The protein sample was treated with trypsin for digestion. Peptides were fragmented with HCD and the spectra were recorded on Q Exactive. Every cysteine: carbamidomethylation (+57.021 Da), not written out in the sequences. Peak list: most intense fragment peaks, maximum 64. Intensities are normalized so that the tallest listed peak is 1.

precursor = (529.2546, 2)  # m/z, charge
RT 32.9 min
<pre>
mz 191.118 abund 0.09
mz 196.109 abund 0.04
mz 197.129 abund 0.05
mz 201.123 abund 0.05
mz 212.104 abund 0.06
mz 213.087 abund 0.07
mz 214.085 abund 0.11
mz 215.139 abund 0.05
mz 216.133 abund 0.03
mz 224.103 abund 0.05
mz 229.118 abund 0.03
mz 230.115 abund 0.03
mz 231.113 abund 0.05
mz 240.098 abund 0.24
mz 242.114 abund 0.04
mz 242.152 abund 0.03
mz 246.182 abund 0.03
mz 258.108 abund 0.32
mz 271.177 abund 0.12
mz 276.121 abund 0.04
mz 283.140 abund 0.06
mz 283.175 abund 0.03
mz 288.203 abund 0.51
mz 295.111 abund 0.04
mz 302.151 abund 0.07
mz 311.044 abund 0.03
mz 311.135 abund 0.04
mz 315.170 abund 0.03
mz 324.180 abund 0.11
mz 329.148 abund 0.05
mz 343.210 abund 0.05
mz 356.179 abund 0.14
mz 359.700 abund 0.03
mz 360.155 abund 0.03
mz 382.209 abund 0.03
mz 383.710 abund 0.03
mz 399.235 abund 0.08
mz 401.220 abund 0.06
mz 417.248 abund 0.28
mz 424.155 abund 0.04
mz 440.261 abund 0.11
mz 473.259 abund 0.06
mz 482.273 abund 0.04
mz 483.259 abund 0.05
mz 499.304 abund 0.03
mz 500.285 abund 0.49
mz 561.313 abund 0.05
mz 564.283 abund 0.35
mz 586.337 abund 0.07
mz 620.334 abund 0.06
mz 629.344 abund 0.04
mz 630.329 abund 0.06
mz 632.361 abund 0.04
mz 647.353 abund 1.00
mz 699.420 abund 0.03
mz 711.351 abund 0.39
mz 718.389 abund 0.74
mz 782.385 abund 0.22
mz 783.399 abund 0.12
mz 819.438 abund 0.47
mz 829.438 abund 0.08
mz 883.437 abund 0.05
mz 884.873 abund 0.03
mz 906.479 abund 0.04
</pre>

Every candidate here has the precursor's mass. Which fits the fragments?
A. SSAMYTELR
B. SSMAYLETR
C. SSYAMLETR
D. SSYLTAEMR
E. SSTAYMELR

The answer is E. Matched fragment ions of the b and y series: 3 for A, 1 for B, 1 for C, 1 for D and 7 for E.

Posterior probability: 99%
Labelled peaks:
  258.108 b3-H2O
  271.177 y2-NH3
  276.121 b3
  288.203 y2
  329.148 b4-H2O
  356.179 y5²⁺
  399.235 y3-H2O
  417.248 y3
  424.155 internal YME
  711.351 y5
  782.385 y6
  883.437 y7